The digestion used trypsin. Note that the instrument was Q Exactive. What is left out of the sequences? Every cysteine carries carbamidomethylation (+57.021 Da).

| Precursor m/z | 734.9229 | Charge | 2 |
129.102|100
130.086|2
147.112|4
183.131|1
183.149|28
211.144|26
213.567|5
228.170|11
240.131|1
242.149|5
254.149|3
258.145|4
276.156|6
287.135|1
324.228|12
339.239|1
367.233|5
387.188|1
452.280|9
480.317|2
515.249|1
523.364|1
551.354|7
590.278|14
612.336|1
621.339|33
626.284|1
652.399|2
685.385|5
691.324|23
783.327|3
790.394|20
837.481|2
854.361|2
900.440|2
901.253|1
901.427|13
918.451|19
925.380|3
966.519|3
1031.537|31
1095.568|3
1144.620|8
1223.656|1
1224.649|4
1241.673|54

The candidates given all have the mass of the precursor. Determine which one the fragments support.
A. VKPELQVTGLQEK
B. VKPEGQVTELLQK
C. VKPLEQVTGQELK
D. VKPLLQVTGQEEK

Final answer: D, VKPLLQVTGQEEK.

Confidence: near certain
Marked peaks: 129.102 -> y1-H2O, 1241.673 -> y11, 621.339 -> y11^2, 1031.537 -> y9, 211.144 -> b2-NH3, 691.324 -> y6, 790.394 -> y7, 918.451 -> y8, 590.278 -> y5, 901.427 -> y8-NH3, 324.228 -> int PLL, 228.170 -> b2, 1144.620 -> y10, 551.354 -> int PLLQV, 276.156 -> y2, 685.385 -> y12^2, 242.149 -> int LQ, 147.112 -> y1, 258.145 -> y2-H2O, 1224.649 -> y11-NH3, 130.086 -> y1-NH3, 900.440 -> y8-H2O, 652.399 -> int PLLQVT, 287.135 -> int TGQ, 612.336 -> y11-H2O^2, 1223.656 -> y11-H2O, 387.188 -> y3-H2O, 339.239 -> int KPL, 515.249 -> y4-H2O